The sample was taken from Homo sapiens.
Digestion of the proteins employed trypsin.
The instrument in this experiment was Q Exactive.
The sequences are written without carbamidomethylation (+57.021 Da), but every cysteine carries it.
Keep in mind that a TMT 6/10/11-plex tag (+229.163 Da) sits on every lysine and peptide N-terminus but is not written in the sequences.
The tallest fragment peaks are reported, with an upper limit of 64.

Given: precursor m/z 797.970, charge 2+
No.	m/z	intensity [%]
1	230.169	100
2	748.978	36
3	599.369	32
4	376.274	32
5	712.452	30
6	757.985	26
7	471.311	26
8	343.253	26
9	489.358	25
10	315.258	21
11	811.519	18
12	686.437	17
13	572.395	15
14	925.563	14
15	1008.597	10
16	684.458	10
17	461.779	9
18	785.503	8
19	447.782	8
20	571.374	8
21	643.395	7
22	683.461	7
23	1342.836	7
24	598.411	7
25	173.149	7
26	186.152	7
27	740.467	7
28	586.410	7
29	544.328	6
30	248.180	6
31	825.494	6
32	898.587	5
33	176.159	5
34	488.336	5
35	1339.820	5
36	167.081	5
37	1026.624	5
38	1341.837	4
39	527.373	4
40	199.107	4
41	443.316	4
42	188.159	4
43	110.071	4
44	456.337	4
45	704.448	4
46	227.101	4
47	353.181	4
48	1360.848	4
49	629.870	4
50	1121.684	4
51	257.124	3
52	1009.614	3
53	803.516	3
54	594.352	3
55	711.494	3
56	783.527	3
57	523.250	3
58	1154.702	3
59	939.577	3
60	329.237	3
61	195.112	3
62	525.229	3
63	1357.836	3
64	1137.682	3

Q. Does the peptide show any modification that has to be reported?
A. Yes, the following: phosphorylation on T7.

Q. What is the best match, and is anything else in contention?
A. IQQLVNT[Phospho]LK [0.99]

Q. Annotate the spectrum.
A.
230.17 tag ion
748.98 prec-H3PO4++
599.37 b3
376.27 y1
712.45 b4
471.31 b2
343.25 b1
489.36 y2
315.26 a1
811.52 b5
686.44 y4-H3PO4
572.40 y3-H3PO4
925.56 b6
1008.60 b7-H3PO4
684.46 a4
785.50 y5-H3PO4
571.37 a3
898.59 y6-H3PO4
443.32 a2
1121.68 b8-H3PO4
257.12 internal QQ
783.53 a5
1154.70 y8-H3PO4

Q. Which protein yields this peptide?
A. Disco-interacting protein 2 homolog C (DIP2C, Q9Y2E4), residues 258 to 266.

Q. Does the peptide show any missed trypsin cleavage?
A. Missed sites: 0.